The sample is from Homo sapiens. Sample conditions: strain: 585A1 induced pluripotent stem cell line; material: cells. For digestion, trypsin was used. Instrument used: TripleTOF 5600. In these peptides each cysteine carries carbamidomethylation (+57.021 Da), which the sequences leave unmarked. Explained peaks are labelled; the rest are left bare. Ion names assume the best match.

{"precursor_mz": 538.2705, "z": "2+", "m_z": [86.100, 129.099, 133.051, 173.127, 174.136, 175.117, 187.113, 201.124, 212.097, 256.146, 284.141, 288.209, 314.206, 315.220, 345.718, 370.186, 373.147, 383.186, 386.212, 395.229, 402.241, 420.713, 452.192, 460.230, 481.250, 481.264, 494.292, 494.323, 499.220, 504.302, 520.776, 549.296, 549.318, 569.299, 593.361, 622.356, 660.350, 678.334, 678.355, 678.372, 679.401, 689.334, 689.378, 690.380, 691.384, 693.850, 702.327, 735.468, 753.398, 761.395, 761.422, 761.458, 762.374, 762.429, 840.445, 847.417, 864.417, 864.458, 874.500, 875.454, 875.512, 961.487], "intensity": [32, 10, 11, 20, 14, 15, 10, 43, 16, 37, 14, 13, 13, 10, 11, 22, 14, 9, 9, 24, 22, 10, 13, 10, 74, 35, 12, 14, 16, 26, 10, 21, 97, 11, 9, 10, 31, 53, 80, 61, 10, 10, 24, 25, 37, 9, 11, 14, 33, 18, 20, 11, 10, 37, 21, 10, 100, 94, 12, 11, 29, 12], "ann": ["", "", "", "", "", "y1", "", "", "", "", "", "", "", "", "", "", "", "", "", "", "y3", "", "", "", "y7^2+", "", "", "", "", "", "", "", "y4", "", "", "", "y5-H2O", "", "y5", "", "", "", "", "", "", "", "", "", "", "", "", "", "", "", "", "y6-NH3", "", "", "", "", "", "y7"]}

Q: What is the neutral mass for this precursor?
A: 1074.526 Da, obtained as 2 × (m/z − 1.00728).

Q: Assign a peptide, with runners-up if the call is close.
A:
* GGPWEFNLR - confident

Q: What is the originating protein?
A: Midasin (MDN1, Q9NU22), residues 1941 to 1949.

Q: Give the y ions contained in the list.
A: y1, y3, y4, y5 and y7.

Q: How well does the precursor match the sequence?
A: Since the calculated m/z is 538.2696, the error works out to +1.6 ppm.